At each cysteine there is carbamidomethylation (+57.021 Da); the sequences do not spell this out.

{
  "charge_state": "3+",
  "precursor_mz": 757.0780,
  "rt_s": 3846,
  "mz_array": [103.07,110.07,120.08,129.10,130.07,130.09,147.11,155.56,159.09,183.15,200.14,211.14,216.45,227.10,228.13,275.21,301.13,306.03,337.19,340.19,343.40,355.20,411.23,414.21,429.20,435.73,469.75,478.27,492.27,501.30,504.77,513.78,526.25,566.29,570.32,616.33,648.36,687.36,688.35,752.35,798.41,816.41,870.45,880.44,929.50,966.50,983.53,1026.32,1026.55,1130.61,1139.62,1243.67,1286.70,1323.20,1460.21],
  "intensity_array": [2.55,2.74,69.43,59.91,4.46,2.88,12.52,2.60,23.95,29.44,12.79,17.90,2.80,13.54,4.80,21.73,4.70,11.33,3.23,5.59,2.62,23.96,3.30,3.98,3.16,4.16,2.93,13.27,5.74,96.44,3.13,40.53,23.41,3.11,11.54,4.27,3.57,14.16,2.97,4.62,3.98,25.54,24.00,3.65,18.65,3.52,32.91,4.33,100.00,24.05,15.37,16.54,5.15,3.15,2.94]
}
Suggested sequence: AKAEGLWNLFLPLEADPEKK (prob. 99%)
Mods: none
Elemental formula: C106H165N25O30
Fragment annotation:
120.08,imm. F
129.10,y1-H2O+
130.09,y1-NH3+
147.11,y1+
159.09,imm. W
183.15,int(LP-CO)
200.14,b2+
211.14,int(LP)
227.10,int(PE)
228.13,int(NL)
275.21,y2+
301.13,int(WN)
337.19,int(PEK-H2O)
340.19,int(PLE)
355.20,int(PEK)
411.23,int(PLEA)
414.21,int(LWN)
429.20,int(LEAD)
435.73,b8++
492.27,b9++
501.30,y4+
504.77,y9-H2O++
513.78,y9++
526.25,int(PLEAD)
570.32,b6+
616.33,y5+
687.36,y6+
798.41,y7-H2O+
816.41,y7+
870.45,b8+
929.50,y8+
966.50,b9-NH3+
983.53,b9+
1026.55,y9+
1130.61,b10+
1139.62,y10+
1243.67,b11+
1286.70,y11+

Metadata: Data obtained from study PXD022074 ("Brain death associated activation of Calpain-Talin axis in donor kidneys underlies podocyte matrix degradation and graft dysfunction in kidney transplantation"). The sample is from Homo sapiens. Experimental condition: run type: fraction series; material: kidney cortex biopsy, pooled; fraction: gel slice 14. The enzyme used for digestion was trypsin. Acquisition was done on Q Exactive HF.